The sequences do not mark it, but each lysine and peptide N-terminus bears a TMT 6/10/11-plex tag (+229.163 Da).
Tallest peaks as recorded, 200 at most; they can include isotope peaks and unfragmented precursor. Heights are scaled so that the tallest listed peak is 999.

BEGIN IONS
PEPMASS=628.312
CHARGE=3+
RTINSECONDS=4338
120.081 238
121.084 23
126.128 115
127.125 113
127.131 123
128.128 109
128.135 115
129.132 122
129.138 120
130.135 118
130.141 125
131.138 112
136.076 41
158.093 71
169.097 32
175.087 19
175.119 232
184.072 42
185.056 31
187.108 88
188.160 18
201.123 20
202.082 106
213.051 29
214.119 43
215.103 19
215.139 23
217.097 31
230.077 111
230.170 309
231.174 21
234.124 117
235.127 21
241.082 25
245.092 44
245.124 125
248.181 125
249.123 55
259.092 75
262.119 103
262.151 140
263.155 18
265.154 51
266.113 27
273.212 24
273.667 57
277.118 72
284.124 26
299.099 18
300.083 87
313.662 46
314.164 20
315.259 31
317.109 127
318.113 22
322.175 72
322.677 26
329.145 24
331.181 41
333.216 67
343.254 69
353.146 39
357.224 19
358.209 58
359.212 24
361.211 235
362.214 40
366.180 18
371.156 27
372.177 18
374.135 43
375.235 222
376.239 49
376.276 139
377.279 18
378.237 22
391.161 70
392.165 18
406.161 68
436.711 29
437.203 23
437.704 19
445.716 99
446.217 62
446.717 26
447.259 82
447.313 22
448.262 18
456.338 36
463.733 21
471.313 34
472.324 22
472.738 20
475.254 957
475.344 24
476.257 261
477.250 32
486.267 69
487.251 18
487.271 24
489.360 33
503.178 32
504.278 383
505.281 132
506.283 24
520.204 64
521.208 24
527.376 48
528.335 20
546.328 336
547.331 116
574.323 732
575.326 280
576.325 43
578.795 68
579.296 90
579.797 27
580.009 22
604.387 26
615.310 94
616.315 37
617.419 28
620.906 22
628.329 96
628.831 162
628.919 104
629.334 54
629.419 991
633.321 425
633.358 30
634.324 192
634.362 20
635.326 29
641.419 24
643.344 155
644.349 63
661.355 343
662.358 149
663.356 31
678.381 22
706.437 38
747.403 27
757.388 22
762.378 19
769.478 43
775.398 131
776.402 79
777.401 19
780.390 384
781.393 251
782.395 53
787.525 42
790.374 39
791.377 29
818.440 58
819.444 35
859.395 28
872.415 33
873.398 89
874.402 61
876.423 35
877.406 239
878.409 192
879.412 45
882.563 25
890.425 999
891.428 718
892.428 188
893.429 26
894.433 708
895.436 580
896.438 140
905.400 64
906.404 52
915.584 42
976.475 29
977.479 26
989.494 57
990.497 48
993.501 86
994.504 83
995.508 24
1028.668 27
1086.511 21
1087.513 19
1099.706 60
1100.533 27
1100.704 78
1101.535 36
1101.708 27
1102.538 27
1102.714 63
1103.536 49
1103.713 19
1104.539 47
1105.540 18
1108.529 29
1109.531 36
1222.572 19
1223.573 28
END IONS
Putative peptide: MNVSNDVNFEELSR (very strong)
Modifications: only the fixed ones
Calculated mass: 1881.9094 Da
Bonds covered: 13 of 13
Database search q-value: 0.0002
Protein match: Tat-binding protein-1 (Rpt5, Q9XZC3)
Residues: 365-378
Residues the ladder does not order: none
Labelled peaks:
* 120.081 = immonium F
* 121.084 = immonium F 13C
* 126.128 = reporter ion
* 127.125 = reporter ion
* 127.131 = reporter ion
* 128.128 = reporter ion
* 128.135 = reporter ion
* 129.132 = reporter ion
* 129.138 = reporter ion
* 130.135 = reporter ion
* 130.141 = reporter ion
* 131.138 = reporter ion
* 158.093 = y1-NH3
* 169.097 = internal VS-H2O
* 175.119 = y1
* 184.072 = internal SN-H2O
* 187.108 = internal VS
* 201.123 = internal LS
* 202.082 = internal SN
* 214.119 = internal NV
* 215.103 = internal DV
* 230.077 = internal ND
* 230.170 = intact tag
* 231.174 = intact tag 13C
* 234.124 = internal NF-CO
* 235.127 = internal NF-CO 13C
* 241.082 = internal EE-H2O
* 245.124 = y2-NH3
* 249.123 = internal FE-CO
* 259.092 = internal EE
* 262.119 = internal NF
* 262.151 = y2
* 263.155 = y2 13C
* 277.118 = internal FE
* 299.099 = internal SND-H2O
* 317.109 = internal SND
* 318.113 = internal SND 13C
* 329.145 = internal NDV
* 333.216 = a1
* 357.224 = y3-H2O
* 358.209 = y3-NH3
* 359.212 = y3-NH3 13C
* 361.211 = b1
* 362.214 = b1 13C
* 372.177 = internal EEL
* 375.235 = y3
* 376.239 = y3 13C
* 391.161 = internal NFE
* 392.165 = internal NFE 13C
* 406.161 = internal FEE
* 437.203 = y11+++
* 447.259 = a2
* 448.262 = a2 13C
* 475.254 = b2
* 476.257 = b2 13C
* 486.267 = y4-H2O
* 487.251 = y4-NH3
* 487.271 = y4-H2O 13C
* 504.278 = y4
* 505.281 = y4 13C
* 506.283 = y4 13C2
* 520.204 = internal NFEE
* 521.208 = internal NFEE 13C
* 546.328 = a3
* 547.331 = a3 13C
* 574.323 = b3
* 575.326 = b3 13C
* 576.325 = b3 13C2
* 615.310 = y5-H2O
* 616.315 = y5-H2O 13C
* 633.321 = y5
* 633.358 = a4
* 634.324 = y5 13C
* 634.362 = a4 13C
* 635.326 = y5 13C2
* 643.344 = b4-H2O
* 644.349 = b4-H2O 13C
* 661.355 = b4
* 662.358 = b4 13C
* 663.356 = b4 13C2
* 747.403 = a5
* 757.388 = b5-H2O
* 762.378 = y6-H2O
* 775.398 = b5
* 776.402 = b5 13C
* 777.401 = b5 13C2
* 780.390 = y6
* 781.393 = y6 13C
* 782.395 = y6 13C2
* 872.415 = b6-H2O
* 873.398 = b6-NH3
* 874.402 = b6-NH3 13C
* 876.423 = y7-H2O
* 877.406 = y7-NH3
* 878.409 = y7-NH3 13C
* 879.412 = y7-NH3 13C2
* 890.425 = b6
* 891.428 = b6 13C
* 892.428 = b6 13C2
* 893.429 = b6 13C3
* 894.433 = y7
* 895.436 = y7 13C
* 896.438 = y7 13C2
* 976.475 = y8-NH3
* 977.479 = y8-NH3 13C
* 989.494 = b7
* 990.497 = b7 13C
* 993.501 = y8
* 994.504 = y8 13C
* 995.508 = y8 13C2
* 1086.511 = b8-NH3
* 1087.513 = b8-NH3 13C
* 1103.536 = b8
* 1104.539 = b8 13C
* 1105.540 = b8 13C2
* 1108.529 = y9
* 1109.531 = y9 13C
* 1222.572 = y10

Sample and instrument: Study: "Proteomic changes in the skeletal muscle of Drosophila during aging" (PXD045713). The material is from Drosophila melanogaster. The sample: run type: fraction series; strain: w1118; material: thorax (skeletal muscle), male; mixed conditions: age 1 week and 8 weeks; fraction: 12. The digesting enzyme was trypsin. Spectra were acquired by HCD fragmentation; the instrument was Orbitrap Fusion.